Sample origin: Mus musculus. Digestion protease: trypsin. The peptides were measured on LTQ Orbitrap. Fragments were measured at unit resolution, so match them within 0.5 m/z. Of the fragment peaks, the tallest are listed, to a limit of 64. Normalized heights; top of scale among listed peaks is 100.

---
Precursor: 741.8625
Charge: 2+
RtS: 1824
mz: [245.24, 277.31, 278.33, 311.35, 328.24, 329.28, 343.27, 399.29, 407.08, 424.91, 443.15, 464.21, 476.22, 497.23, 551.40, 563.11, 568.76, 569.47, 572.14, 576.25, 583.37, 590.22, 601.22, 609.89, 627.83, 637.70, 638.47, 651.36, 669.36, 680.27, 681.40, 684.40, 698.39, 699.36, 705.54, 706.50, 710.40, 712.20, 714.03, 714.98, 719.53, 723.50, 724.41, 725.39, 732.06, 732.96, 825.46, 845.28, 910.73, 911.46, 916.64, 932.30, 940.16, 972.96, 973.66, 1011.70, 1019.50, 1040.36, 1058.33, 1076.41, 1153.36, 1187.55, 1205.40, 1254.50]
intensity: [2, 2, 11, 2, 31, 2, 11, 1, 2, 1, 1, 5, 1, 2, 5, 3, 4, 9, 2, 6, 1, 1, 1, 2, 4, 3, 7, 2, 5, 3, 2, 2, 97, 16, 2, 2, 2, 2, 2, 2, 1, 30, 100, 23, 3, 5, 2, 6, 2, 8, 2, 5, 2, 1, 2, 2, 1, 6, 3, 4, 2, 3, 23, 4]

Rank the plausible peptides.
DITLEC[Carbamidomethyl]ISSGEPR[Label:13C(6)]
Reliability: confident

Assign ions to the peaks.
278.33 [y2+]; 407.08 [y3+]; 464.21 [y4+]; 551.40 [y5+]; 572.14 [b5+]; 627.83 [y11++]; 732.06 [b6+]; 732.96 [parent-H2O++]; 845.28 [b7+]; 911.46 [y8+]; 932.30 [b8+]; 1040.36 [y9+]; 1058.33 [b10-H2O+]; 1076.41 [b10+]; 1153.36 [y10+]; 1187.55 [b11-H2O+]; 1205.40 [b11+]; 1254.50 [y11+]

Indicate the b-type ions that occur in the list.
b5, b6, b7, b8, b10 and b11.

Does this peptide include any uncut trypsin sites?
Zero missed sites.

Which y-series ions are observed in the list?
y2, y3, y4, y5, y8, y9, y10 and y11.